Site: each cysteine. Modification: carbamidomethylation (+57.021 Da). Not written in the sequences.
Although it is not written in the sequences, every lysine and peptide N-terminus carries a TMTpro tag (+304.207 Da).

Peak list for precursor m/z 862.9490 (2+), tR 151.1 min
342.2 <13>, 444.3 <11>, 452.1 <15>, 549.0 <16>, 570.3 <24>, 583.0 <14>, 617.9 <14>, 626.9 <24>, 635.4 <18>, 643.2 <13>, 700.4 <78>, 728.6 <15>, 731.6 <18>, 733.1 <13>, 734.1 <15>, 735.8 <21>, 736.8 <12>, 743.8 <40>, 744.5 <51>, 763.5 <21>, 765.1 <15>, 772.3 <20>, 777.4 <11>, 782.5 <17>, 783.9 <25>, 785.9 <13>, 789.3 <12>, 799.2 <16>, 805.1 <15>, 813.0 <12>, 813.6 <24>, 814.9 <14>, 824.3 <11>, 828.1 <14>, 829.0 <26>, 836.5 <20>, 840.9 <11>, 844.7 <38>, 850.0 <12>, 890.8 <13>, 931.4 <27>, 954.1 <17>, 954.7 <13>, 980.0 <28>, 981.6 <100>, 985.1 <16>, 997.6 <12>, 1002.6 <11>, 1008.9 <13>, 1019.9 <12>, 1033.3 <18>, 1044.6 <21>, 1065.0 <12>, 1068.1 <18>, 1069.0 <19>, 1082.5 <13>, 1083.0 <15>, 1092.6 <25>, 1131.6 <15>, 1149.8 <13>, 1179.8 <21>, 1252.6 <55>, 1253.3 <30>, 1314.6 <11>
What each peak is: 643.2 = y6, 700.4 = a3, 728.6 = b3, 744.5 = y7, 981.6 = b6, 997.6 = y10, 1082.5 = b7, 1252.6 = b9
Leading candidate: FFEGPVTGIFSGY (0.99)
Mods: only the fixed ones
Calculated monoisotopic mass: 1723.8782 Da
Error: +3.0 ppm
Explained intensity: 26%
Bonds covered: 4 of 12
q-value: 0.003
From protein: Exportin-2 (Cse1l, Q9ERK4)
Species: Mus musculus
Peptide ends: one end was not made by the enzyme

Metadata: The sample material stems from Mus musculus. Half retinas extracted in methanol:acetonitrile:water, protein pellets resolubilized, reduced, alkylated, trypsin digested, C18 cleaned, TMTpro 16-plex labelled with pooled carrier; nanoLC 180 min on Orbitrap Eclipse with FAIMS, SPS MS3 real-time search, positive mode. Conditions of this sample: material: retina; mixed conditions: nine mouse strains at 4, 12 and 18 months, both sexes, plus pooled carrier channel. Proteolysis was carried out with trypsin. Precursors were fragmented using CID; instrument: Orbitrap Eclipse. MS2 resolution: low (0.5 m/z tolerance).